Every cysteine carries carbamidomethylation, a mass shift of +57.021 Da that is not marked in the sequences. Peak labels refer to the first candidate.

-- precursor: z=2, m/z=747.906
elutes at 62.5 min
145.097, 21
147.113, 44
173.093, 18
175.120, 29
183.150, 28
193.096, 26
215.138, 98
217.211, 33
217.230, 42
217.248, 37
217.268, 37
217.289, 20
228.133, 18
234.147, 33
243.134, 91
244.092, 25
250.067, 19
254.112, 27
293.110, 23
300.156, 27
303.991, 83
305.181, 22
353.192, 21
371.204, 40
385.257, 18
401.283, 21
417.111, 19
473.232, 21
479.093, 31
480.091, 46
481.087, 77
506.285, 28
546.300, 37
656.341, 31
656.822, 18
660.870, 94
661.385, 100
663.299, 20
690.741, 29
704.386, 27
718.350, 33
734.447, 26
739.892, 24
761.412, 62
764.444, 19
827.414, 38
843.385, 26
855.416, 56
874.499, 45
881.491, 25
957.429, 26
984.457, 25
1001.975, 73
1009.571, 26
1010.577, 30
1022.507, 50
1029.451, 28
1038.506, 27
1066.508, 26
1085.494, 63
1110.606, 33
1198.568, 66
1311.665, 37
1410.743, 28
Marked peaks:
147.11,y1
234.15,y2
371.20,y3
881.49,y7
1009.57,y8
1110.61,y9
660.87,y11²⁺
704.39,y12²⁺
353.19,y3-H2O
254.11,b3-H2O
1010.58,y8 isotope
Ranked matches:
#1 SSPLTQFHLLHSK (confident, 99%)
Explained intensity: 17%; Bonds covered: 8 of 12; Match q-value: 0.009; Taxon: Bos taurus

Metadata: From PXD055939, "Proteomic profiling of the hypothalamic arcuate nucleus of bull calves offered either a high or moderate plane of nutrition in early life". The sample derives from Bos taurus. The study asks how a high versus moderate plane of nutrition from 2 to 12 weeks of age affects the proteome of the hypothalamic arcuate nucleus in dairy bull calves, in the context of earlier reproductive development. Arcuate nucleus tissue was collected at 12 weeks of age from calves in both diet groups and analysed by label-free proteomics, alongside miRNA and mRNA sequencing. The sample: material: hypothalamic arcuate nucleus. Proteolysis was carried out with trypsin. The instrument was Q Exactive HF, and the fragmentation method was HCD.